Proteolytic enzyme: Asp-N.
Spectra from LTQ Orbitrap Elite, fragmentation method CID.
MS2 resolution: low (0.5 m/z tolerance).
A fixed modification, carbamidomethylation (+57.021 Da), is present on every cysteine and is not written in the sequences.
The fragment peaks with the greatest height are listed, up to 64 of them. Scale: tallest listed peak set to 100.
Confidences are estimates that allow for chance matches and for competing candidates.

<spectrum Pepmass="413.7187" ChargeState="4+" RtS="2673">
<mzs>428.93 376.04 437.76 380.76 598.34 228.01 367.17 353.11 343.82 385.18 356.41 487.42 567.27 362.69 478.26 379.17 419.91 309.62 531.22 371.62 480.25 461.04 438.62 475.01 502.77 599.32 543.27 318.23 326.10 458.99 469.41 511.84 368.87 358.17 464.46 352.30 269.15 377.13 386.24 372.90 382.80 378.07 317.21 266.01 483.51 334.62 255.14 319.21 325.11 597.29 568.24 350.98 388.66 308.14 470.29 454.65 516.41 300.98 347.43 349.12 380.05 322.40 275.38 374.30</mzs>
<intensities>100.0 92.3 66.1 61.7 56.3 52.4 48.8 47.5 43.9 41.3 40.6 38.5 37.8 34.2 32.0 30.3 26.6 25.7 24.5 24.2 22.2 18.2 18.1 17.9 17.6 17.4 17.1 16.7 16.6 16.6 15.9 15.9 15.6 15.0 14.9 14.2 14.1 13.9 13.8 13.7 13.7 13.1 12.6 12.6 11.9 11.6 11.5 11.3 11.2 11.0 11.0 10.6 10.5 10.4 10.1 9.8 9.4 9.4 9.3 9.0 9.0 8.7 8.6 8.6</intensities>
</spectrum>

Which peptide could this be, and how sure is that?
DKKGSYVGIHSTGFR
P(correct): 99%

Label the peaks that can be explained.
379.17 = y3, 480.25 = y4, 567.27 = y5, 437.76 = y8++, 487.42 = y9++, 475.01 = b9++, 543.27 = b10++, 362.69 = b10+++, 380.05 = y3 M+1, 568.24 = y5 M+1

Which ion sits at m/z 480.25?
Peak m/z 480.25 -> y4: the last 4 residues (TGFR), charge 1+.

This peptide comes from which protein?
ATP-dependent RNA helicase uap56 (uap56, O13792), residues 40 to 54.

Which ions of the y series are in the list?
y3, y4, y5, y8 and y9.